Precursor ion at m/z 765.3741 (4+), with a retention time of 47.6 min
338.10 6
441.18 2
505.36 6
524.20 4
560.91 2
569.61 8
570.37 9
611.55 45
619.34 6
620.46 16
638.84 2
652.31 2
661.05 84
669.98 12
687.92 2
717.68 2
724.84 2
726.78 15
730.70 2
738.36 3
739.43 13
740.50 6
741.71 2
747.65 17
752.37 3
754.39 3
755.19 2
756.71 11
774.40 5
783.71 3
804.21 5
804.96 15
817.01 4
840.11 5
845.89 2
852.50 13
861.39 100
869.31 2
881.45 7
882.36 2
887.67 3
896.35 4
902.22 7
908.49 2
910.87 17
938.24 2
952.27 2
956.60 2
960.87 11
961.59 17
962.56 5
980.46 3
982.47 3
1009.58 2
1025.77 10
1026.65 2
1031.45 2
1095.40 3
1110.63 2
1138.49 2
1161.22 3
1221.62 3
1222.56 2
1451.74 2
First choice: [TMT6plex]-GAFNFDQETVINPETGEQIQSWYR, probability 99%
Mods: a TMT 6/10/11-plex tag on the N-terminus; Formula: C134[13C]4H201N34[15N]O44; Precursor mass error: +0.1 ppm; Share of listed intensity explained: 70%; Organism: Homo sapiens
Marked peaks: 338.10 = y2 | 524.20 = y3 | 739.43 = y5 | 852.50 = y6 | 980.46 = y7 | 747.65 = y12^2 | 861.39 = y14^2 | 910.87 = y15^2 | 960.87 = y16^2 | 1025.77 = y17^2 | 505.36 = b3 | 619.34 = b4 | 881.45 = b6 | 1009.58 = b7 | 620.46 = b9^2 | 669.98 = b10^2 | 1451.74 = b11 | 1221.62 = b9-H2O | 661.05 = b10-H2O^2 | 774.40 = b12-H2O^2 | 887.67 = b14-H2O^2 | 611.55 = y4 or b9-H2O^2 | 740.50 = y5 isotope | 882.36 = b6 isotope | 1222.56 = b9-H2O isotope

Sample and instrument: The biological material was derived from Homo sapiens. Lysates reduced (TCEP), alkylated (iodoacetamide), SP3 on-bead Lys-C/trypsin digestion, TMT labelling, pooling, high-pH reversed-phase fractionation into 24 fractions; LC-MS/MS with FAIMS on Orbitrap Fusion. Protease used: trypsin. Instrument and fragmentation method: Orbitrap Fusion, CID. The fragment scans are low resolution (about ±0.5 m/z).